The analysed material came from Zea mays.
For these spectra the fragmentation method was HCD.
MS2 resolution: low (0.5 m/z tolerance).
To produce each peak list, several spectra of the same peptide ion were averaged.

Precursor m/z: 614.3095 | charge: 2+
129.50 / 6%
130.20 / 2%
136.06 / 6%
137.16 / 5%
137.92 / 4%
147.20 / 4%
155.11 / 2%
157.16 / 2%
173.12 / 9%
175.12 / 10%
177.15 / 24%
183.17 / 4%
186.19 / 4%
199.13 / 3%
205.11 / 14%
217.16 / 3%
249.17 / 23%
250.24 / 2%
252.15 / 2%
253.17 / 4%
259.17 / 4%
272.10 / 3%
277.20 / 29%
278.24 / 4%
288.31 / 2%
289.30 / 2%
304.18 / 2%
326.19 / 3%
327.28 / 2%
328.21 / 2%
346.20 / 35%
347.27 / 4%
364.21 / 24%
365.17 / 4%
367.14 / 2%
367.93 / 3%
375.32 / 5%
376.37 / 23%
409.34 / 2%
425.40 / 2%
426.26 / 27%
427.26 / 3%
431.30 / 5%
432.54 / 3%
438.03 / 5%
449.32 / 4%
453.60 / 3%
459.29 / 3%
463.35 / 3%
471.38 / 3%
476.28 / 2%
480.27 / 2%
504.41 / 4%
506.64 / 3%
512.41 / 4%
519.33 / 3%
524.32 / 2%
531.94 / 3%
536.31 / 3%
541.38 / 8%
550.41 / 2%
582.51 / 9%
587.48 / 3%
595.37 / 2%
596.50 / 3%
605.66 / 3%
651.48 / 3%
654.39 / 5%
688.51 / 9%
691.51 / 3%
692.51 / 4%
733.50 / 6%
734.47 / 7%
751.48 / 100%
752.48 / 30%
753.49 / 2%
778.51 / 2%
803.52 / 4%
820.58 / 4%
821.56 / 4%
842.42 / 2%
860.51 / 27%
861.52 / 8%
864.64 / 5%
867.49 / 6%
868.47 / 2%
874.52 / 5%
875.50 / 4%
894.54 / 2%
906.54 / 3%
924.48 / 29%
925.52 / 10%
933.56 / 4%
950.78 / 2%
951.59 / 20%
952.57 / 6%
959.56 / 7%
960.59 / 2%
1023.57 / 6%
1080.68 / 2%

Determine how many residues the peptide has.
The peptide is 10 residues long.

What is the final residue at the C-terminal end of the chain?
It is arginine (R).

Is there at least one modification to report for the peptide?
None.

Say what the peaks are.
y1 +R (175.12), y3 +HN (426.26), y4 +D (541.38), y5 +L (654.39), y6 +P (751.48), y6^2 (376.37), y8 +SI (951.59), y9 +E (1080.68), b2 +FE (277.20), b3 +S (364.21), y1-H2O (157.16), y4-NH3 (524.32), y6-H2O (733.50), y6-NH3 (734.47), y8-H2O (933.56), b2-H2O (259.17), b3-H2O (346.20), b4-H2O (459.29), a2 (249.17), a4 (449.32), b3 iso1 (365.17), y3 iso1 (427.26), y6 iso1 (752.48), y8 iso1 (952.57)

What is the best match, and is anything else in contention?
FESIPLDHNR
Confidence: 99%
Could also be: nothing close

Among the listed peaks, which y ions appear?
y1, y3, y4, y5, y6, y8 and y9.

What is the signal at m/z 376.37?
m/z 376.37 corresponds to y6^2, i.e. the last 6 residues (PLDHNR), charge 2+.

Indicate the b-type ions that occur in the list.
b2 and b3.